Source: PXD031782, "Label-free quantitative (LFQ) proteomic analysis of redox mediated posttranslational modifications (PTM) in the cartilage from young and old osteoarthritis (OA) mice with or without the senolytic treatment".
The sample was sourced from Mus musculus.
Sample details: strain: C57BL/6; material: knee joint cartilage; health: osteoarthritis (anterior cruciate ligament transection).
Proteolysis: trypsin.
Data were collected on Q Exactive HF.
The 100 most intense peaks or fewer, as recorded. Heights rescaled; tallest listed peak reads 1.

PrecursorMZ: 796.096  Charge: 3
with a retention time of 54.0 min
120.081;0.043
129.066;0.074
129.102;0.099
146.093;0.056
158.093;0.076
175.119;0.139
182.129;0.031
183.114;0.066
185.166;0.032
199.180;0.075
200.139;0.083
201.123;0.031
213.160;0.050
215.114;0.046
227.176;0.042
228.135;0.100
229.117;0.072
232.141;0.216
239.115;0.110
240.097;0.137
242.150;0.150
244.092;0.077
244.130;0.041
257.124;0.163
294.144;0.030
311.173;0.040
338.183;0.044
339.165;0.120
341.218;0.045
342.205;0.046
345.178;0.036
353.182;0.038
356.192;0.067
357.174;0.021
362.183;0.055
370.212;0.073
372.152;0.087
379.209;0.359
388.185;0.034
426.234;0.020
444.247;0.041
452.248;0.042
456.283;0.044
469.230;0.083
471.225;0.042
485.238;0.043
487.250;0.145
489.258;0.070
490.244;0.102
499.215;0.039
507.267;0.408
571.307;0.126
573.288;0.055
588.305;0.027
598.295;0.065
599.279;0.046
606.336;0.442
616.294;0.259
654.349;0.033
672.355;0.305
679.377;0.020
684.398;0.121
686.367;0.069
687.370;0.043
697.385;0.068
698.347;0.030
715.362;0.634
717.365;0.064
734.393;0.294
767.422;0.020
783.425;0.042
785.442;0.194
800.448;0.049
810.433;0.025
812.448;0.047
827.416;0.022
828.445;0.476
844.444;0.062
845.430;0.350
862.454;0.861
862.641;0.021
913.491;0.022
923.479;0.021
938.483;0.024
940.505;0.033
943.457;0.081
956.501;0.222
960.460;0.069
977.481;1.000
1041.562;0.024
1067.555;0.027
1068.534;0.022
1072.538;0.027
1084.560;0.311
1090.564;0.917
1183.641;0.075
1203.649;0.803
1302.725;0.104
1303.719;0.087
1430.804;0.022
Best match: [Carbamyl]-TDKVEVLQQVLLDQQVQFGR
Match probability: 75%
Other contenders: other (prob. 25%)
Precursor neutral mass: 2385.266 Da
Fragment assignments: 120.08 is imm. F, 158.09 is y(1)-NH3+, 175.12 is y(1)+, 185.17 is int VL-CO, 199.18 is int LL-CO, 200.14 is int QV-CO, 201.12 is int VE-CO, 213.16 is int VL, 215.11 is y(2)-NH3+, 227.18 is int LL, 228.14 is int QV, 229.12 is int VE, 232.14 is y(2)+, 242.15 is int LQ, 244.09 is int DQ, 244.13 is b(4)++, 257.12 is int QQ, 341.22 is int VLQ, 342.21 is int EVL, 356.19 is int QQV, 357.17 is int LDQ, 362.18 is y(3)-NH3+, 372.15 is int DQQ, 379.21 is y(3)+, 388.19 is b(3)+, 456.28 is int KVEV, 485.24 is int LDQQ, 487.25 is b(4)+, 489.26 is y(4)-H2O+, 490.24 is y(4)-NH3+, 507.27 is y(4)+, 606.34 is y(5)+, 616.29 is b(5)+, 687.37 is a(6)+, 715.36 is b(6)+, 717.37 is y(6)-NH3+, 734.39 is y(6)+, 800.45 is a(7)+, 810.43 is b(7)-H2O+, 828.45 is b(7)+, 845.43 is y(7)-NH3+, 862.45 is y(7)+, 940.51 is b(16)++, 956.50 is b(8)+, 960.46 is y(8)-NH3+, 977.48 is y(8)+, 1084.56 is b(9)+, 1090.56 is y(9)+, 1183.64 is b(10)+, 1203.65 is y(10)+, 1302.73 is y(11)+, 1303.72 is y(11)+ iso1